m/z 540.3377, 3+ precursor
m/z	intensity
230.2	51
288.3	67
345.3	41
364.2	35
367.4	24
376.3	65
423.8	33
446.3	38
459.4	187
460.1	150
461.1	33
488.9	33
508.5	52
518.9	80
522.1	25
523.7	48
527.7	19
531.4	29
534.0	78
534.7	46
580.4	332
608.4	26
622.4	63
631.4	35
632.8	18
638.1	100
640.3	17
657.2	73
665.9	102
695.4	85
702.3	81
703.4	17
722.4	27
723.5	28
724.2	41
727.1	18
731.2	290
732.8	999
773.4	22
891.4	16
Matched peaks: b1 = 345.3, y2^2+ = 367.4, y1 = 376.3, y3^2+ = 423.8, y4^2+ = 459.4, y6^2+ = 580.4, b7^2+ = 622.4, y7^2+ = 638.1, b4 = 702.3, b4 M+1 = 703.4, b5 = 773.4
Peptide matches:
#1 (+229.16)-DDLEALK(+229.16)K(+229.16)	0.99
Chemical formula: C64[13C]12H130N13[15N]3O21; Calculated mass: 1617.9910 Da; Mass error: +0.2 ppm; Bond coverage: 6 of 7; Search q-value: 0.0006; Neutral mass: 1617.991 Da; Order not shown by the fragments: L3-E4

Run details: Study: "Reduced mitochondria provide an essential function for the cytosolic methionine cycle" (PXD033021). The sample under study is from Paratrimastix pyriformis. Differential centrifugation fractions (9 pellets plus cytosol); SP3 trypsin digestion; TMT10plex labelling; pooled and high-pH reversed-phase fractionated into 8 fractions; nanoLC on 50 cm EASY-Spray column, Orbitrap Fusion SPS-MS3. Sample details: material: cells; tmt channels: differential centrifugation subcellular fractions (LOPIT). Protein digestion was performed with trypsin. Spectra were recorded on Orbitrap Fusion using CID fragmentation. Expect fragment mass errors of up to 0.5 m/z.